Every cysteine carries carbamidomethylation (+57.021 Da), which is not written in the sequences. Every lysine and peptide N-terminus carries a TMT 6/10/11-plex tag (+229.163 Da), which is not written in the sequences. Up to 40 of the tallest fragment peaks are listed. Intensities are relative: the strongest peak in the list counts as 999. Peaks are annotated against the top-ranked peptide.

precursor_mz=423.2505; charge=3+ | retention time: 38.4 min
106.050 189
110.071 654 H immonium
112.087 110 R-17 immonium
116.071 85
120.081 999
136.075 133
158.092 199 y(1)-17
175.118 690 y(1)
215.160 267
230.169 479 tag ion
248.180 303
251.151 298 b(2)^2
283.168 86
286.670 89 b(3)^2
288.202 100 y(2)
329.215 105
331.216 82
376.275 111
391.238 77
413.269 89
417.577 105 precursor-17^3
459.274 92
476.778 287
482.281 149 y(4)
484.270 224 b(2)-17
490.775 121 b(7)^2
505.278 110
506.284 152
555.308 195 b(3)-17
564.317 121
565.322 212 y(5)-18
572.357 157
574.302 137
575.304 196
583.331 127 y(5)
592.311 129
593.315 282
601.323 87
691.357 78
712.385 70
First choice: RDALTGHLR, 99%
Modified residues: only the fixed ones; Elemental formula: C51[13C]4H95N18[15N]O15; Error: -5.0 ppm; Bond coverage: 6 of 8; Order not shown by the fragments: R1-D2, G6-H7

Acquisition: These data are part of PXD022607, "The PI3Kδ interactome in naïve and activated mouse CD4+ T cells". Taxon: Mus musculus. Sample details: material: CD4+ T cell blasts; extract: streptavidin affinity purification; mixed: p110δ-AviTag vs control pull-down, unstimulated vs TCR-stimulated. enzyme=trypsin. Acquired on Q Exactive Plus with HCD.